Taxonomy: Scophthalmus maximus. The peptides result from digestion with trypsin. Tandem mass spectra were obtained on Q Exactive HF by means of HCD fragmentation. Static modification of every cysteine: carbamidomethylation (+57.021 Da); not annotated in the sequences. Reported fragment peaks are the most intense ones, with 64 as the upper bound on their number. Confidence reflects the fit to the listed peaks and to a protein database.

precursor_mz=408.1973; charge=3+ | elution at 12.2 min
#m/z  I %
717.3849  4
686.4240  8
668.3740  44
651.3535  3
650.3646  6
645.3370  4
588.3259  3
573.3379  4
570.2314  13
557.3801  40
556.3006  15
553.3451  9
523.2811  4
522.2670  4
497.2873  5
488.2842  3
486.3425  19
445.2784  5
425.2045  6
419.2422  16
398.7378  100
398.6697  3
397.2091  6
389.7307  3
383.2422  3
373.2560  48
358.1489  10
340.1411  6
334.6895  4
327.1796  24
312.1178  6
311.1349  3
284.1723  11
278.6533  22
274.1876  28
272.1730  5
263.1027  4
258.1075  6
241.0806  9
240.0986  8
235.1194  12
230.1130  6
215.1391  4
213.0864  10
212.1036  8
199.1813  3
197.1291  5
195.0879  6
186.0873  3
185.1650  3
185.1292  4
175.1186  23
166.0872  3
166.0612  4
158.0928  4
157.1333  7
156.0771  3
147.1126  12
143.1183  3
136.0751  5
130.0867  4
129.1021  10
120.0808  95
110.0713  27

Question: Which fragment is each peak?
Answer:
y1 +R 175.1186
y2 +P 272.1730
y3 +F 419.2422
y4 +H 556.3006
y4++ 278.6533
y5++ +P 327.1796
b2 +HG 195.0879
b3 +Y 358.1489
b5 +PD 570.2314
y1-NH3 158.0928
b3-H2O 340.1411
immonium H 110.0713
immonium F 120.0808
immonium Y 136.0751

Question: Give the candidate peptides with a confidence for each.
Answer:
1. HGYPDPHFPR (almost certain)
Apparently also in the isolation window: QEALVVR [z=2] - b2 258.1075, y2 274.1876, y3 373.2560, y4 486.3425, y5 557.3801, y6 686.4240